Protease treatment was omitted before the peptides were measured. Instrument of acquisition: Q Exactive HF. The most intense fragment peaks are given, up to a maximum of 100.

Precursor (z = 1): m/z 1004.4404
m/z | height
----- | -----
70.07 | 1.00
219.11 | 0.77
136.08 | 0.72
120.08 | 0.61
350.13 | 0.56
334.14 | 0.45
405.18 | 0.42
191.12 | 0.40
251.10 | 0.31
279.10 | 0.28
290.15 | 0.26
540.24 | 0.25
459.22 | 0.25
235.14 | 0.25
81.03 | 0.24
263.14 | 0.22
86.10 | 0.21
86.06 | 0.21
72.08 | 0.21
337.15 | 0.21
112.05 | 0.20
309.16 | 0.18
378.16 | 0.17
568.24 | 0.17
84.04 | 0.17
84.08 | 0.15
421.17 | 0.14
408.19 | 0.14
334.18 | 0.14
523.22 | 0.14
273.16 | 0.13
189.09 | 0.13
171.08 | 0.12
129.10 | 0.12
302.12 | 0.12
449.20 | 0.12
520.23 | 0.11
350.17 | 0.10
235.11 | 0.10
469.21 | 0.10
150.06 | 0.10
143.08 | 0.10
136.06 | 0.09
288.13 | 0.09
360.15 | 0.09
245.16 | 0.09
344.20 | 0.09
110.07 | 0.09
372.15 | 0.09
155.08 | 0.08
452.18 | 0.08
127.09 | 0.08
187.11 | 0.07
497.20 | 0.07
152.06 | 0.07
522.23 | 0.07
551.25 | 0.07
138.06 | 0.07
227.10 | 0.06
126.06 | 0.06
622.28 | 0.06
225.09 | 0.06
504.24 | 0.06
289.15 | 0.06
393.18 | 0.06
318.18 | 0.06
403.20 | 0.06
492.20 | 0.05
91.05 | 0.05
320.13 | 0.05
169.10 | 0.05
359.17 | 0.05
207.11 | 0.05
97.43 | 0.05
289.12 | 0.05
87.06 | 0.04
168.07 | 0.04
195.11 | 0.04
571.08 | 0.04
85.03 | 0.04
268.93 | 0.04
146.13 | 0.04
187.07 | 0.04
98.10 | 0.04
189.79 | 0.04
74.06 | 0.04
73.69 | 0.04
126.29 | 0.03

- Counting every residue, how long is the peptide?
  Number of residues: 9.

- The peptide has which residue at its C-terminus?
  It is methionine (M).

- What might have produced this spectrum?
    AFADYVSTM | 99%

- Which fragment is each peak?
  150.06 y1, 251.10 y2, 219.11 b2, 290.15 b3, 405.18 b4, 568.24 b5, 320.13 y3-H2O, 191.12 a2, 540.24 a5, 334.14 int(FAD), 350.13 int(ADY), 350.17 int(YVS), 378.16 int(DYV), 449.20 int(ADYV), 72.08 V immonium, 74.06 T immonium, 120.08 F immonium, 136.08 Y immonium

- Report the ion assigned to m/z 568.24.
  m/z 568.24, ion b5, the first 5 residues (AFADY), charge 1+.

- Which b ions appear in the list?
  b2, b3, b4 and b5.

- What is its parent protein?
  Leucine-rich repeat-containing protein 41 (LRRC41, Q15345), residues 804 to 812.